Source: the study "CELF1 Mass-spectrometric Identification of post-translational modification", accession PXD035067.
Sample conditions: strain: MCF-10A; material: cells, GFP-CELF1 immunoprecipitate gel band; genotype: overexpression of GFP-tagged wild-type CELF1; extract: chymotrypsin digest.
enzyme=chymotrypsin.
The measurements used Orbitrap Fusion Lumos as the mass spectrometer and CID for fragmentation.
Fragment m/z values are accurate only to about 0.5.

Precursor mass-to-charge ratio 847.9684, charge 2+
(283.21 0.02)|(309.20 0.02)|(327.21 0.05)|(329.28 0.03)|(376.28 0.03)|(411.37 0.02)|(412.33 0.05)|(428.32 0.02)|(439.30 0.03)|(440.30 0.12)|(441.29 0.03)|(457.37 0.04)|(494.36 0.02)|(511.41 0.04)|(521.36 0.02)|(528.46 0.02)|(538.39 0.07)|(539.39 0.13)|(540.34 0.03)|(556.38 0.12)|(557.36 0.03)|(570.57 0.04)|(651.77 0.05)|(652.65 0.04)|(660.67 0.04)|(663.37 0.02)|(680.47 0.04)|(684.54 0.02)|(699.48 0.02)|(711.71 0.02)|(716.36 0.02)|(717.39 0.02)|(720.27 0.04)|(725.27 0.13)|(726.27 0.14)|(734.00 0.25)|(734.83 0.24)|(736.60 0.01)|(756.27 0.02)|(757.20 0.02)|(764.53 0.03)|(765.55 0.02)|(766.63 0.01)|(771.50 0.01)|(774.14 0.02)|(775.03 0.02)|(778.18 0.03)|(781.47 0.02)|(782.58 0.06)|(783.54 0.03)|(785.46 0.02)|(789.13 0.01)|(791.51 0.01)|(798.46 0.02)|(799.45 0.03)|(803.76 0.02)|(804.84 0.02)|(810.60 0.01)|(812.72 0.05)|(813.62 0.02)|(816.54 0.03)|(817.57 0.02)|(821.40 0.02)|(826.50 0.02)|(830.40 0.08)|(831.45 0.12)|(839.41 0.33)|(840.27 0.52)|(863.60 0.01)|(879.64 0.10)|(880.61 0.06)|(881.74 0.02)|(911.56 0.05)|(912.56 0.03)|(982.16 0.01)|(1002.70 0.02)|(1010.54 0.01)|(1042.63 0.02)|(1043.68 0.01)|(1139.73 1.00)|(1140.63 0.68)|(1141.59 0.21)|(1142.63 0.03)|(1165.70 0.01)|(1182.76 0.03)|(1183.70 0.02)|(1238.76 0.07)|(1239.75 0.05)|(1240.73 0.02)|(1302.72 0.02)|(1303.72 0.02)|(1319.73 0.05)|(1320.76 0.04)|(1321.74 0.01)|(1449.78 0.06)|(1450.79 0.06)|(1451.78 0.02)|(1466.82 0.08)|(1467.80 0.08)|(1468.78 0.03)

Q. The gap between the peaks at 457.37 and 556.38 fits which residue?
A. The residue matching the gap of 99.01 is valine (V), residue mass 99.07.

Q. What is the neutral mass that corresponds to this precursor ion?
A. 1693.922 Da, from (m/z − 1.00728) × 2.

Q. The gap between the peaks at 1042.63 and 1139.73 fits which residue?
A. Taking the difference yields 97.10, in agreement with proline (P), residue mass 97.05.

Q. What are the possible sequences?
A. QTNLVPYPRIHFPL, 99%

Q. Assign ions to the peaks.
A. 327.21 b3-NH3, 376.28 y3, 439.30 b4-H2O, 440.30 b4-NH3, 441.29 b4-NH3 isotope, 457.37 b4, 528.46 a5, 538.39 b5-H2O, 539.39 b5-NH3, 540.34 b5-NH3 isotope, 556.38 b5, 557.36 b5 isotope, 570.57 y9^2, 764.53 y6-H2O, 782.58 y6, 783.54 y6 isotope, 799.45 b7-NH3, 816.54 b7, 839.41 p-H2O^2, 879.64 y7, 880.61 y7 isotope, 1042.63 y8, 1043.68 y8 isotope, 1139.73 y9, 1140.63 y9 isotope, 1182.76 b10, 1183.70 b10 isotope, 1238.76 y10, 1239.75 y10 isotope, 1302.72 b11-NH3, 1303.72 b11-NH3 isotope, 1319.73 b11, 1320.76 b11 isotope, 1449.78 b12-NH3, 1450.79 b12-NH3 isotope, 1466.82 b12, 1467.80 b12 isotope

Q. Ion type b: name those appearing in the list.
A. b4, b5, b7, b10, b11 and b12.

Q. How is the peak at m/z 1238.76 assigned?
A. The ion at m/z 1238.76 is y10, corresponding to the last 10 residues (VPYPRIHFPL), charge 1+.

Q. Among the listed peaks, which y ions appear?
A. y3, y6, y7, y8, y9 and y10.

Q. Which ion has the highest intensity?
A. The ion observed at m/z 1139.73 is y9. It represents the last 9 residues (PYPRIHFPL), charge 1+.